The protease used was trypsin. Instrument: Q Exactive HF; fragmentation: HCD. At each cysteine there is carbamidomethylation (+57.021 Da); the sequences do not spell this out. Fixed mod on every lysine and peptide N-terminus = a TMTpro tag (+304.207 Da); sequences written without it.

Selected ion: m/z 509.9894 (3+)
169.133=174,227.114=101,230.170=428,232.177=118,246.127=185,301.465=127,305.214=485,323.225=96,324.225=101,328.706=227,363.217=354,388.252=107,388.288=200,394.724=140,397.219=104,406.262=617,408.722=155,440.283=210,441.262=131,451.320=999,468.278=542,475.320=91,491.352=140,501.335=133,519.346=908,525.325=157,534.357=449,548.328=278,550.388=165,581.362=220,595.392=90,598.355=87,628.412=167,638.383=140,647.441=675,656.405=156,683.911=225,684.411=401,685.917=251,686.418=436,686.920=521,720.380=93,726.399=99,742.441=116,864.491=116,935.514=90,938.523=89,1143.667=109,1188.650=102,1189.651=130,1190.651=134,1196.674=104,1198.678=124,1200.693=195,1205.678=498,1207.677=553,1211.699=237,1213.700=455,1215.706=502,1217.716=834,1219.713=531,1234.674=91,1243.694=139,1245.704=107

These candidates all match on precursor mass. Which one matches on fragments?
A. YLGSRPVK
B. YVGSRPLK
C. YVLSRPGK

Option A. b and y ions matched: 8 for A, 2 for B and 2 for C.

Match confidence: 99%
Identified fragments: {"y1": 451.32, "y2": 550.39, "y3": 647.44, "y3++": 324.23, "b1": 468.28, "b2": 581.36, "b3": 638.38, "b5++": 441.26, "b5-NH3": 864.49, "a1": 440.28, "intact tag": 305.21}